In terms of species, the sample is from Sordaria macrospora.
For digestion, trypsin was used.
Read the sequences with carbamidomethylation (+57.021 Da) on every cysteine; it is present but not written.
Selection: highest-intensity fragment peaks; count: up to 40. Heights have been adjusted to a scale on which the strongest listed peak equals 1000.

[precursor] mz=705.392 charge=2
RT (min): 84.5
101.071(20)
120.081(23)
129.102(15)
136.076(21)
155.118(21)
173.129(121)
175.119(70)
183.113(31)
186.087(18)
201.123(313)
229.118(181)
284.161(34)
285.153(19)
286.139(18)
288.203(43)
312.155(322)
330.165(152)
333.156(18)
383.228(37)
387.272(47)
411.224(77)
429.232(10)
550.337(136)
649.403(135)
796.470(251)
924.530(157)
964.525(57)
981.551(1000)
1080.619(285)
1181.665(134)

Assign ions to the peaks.
y1 175.119, y2 288.203, y3 387.272, y4 550.337, y5 649.403, y6 796.470, y7 924.530, y8 981.551, y9 1080.619, y10 1181.665, b2 229.118, b3 330.165, b4 429.232, y8-NH3 964.525, b3-H2O 312.155, b4-H2O 411.224, a2 201.123, internal GQ 186.087, internal GQF 333.156, immonium Q 101.071, immonium F 120.081, immonium Y 136.076

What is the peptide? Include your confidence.
DLTVGQFVYVIR, probability 99%